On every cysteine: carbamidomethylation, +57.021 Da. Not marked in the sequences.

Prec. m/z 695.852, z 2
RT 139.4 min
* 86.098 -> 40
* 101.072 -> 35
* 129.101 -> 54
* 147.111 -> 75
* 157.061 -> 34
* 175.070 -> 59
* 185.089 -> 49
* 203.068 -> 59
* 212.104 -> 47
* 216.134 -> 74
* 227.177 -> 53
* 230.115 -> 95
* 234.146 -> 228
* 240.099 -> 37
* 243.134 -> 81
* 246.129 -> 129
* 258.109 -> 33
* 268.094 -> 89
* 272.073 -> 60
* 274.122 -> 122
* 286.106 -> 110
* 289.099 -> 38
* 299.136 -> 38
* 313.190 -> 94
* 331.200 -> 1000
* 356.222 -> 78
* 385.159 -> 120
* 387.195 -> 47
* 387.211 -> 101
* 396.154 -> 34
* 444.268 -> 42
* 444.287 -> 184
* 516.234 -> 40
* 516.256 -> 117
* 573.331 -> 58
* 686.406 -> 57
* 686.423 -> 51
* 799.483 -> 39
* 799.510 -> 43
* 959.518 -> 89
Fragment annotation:
imm. L/I	86.10
imm. Q	101.07
y1-H2O+	129.10
y1+	147.11
a2+	175.07
int(PS)	185.09
b2+	203.07
int(TQ-H2O)	212.10
y2-H2O+	216.13
int(LL)	227.18
int(TQ)	230.12
y2+	234.15
int(LE)	243.13
int(CL-CO)	246.13
int(CL)	274.12
b3-H2O+	286.11
int(QC)	289.10
y3-H2O+	313.19
y3+	331.20
int(LLE)	356.22
int(CLL)	387.21
y4+	444.29
int(CLLE)	516.26
y5+	573.33
y6+	686.41
y7+	799.48
y8+	959.52
Top hit: DSTQCLLEIPSK (high, 99%)
Molecular formula: C58H99N15O22S
Share of listed intensity explained: 83%
Measured neutral mass: 1389.689 Da
Order taken from the database: D1-S2, T3-Q4

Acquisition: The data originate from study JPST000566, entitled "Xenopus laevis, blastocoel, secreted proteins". The sample was taken from Xenopus laevis. NanoLC-MS/MS with miniaturized spray columns on Orbitrap Fusion Lumos, TripleTOF 5600 or Q Exactive. Protein cleavage by trypsin.